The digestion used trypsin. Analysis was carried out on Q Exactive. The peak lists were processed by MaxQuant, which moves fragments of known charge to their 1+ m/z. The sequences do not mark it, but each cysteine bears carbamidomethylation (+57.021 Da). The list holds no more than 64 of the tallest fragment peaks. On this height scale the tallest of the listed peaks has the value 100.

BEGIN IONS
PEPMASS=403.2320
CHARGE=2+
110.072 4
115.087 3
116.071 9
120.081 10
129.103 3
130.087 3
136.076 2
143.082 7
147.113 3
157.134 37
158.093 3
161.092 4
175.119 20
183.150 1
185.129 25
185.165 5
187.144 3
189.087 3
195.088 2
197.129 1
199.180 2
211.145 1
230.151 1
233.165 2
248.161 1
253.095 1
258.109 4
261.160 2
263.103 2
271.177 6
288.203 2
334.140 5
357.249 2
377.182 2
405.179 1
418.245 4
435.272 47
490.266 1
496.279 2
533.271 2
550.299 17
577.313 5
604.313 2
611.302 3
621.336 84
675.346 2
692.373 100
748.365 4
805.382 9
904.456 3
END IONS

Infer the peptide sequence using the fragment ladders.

From precursor m/z 403.2320 and charge 2+, the neutral mass comes to 804.449 Da.

Start at 19.018 (water plus a proton) and follow the y series from the C-terminus:
y1 175.119: +156.101 = R
y2 288.203: +113.084 = L/I
y3 435.272: +147.069 = F
y4 550.299: +115.027 = D
y5 621.336: +71.037 = A
y6 692.373: +71.037 = A
The gap from the last y ion to the whole peptide (MH+) is 113.08, which corresponds to L/I

The match is the peptide IAADFLR. Its calculated mass is 804.449 Da. Telling L from I takes more than these masses.

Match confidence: firm
Fragment annotation:
| m/z | ion |
|---|---|
| 115.087 | AA-CO internal |
| 120.081 | imm(F) |
| 143.082 | AA internal |
| 157.134 | a2 |
| 158.093 | y1-NH3 |
| 175.119 | y1 |
| 185.129 | b2 |
| 233.165 | FL-CO internal |
| 258.109 | AAD internal |
| 261.160 | FL internal |
| 263.103 | DF internal |
| 271.177 | y2-NH3 |
| 288.203 | y2 |
| 334.140 | ADF internal |
| 405.179 | AADF internal |
| 418.245 | y3-NH3 |
| 435.272 | y3 |
| 533.271 | y4-NH3 |
| 550.299 | y4 |
| 604.313 | y5-NH3 |
| 621.336 | y5 |
| 675.346 | y6-NH3 |
| 692.373 | y6 |